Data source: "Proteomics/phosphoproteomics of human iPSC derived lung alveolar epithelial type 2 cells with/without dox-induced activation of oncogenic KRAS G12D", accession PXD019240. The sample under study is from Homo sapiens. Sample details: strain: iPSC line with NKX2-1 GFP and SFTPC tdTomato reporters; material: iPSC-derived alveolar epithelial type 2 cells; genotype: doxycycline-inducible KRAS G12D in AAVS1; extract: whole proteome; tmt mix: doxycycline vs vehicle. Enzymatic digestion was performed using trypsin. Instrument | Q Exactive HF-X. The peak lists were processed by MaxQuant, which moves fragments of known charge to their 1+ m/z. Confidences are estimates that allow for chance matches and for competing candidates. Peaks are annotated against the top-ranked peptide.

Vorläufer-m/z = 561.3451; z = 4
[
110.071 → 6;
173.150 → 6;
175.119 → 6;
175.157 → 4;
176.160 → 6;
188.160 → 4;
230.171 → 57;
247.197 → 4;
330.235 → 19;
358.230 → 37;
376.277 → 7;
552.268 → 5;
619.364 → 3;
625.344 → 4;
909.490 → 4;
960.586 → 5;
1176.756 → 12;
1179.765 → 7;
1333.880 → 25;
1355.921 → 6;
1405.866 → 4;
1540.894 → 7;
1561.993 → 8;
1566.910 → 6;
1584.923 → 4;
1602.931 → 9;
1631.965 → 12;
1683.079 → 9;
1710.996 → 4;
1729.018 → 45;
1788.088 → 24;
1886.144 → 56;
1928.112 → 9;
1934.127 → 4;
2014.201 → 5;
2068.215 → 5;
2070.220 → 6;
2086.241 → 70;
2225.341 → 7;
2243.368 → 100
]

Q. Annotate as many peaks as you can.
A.
| m/z | ion |
|---|---|
| 230.171 | whole tag |
| 358.230 | b1+ |
| 1333.880 | y5+ |
| 1788.088 | y9+ |
| 330.235 | a1+ |
| 1561.993 | y7+ |
| 376.277 | y1+ |
| 552.268 | int. PPEID |
| 909.490 | b6+ |
| 619.364 | y3+ |

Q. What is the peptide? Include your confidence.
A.
  (+229.16)-QPPEIDK(+229.16)K(+229.16)NEK(+229.16) [0.99]

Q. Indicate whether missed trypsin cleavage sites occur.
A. The count is 2, after K7 and K8.